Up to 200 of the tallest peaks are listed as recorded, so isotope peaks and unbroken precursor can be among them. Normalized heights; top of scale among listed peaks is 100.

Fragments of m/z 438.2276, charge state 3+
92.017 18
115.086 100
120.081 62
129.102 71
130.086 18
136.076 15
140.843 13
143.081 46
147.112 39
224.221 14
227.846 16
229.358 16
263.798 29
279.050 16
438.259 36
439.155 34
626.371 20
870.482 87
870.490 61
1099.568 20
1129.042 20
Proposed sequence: AAANDPFK[Carbamidomethyl]FFK (70%)
Neutral mass: 1311.661 Da
Assigned peaks:
  147.112 y1 +K
  626.371 y4 +K[Carbamidomethyl]FF
  870.490 y6 +PF
  1099.568 y8 +ND
  143.081 b2 +AA
  129.102 y1-H2O
  130.086 y1-NH3
  115.086 a2
  120.081 immonium F

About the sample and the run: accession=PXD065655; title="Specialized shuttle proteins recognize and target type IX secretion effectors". Sample: Flavobacterium johnsoniae. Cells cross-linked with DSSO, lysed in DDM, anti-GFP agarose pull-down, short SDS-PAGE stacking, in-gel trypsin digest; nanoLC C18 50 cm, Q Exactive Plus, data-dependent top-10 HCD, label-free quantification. Sample conditions: strain: CJ1827 (streptomycin-resistant derivative of ATCC 17061); material: cell lysate; medium: Casitone Yeast Extract (CYE); extract: anti-GFP co-immunoprecipitation after DSSO cross-linking. The protease used was trypsin. Spectra from Q Exactive Plus. The software merged each recognised isotope cluster into one peak at charge 1.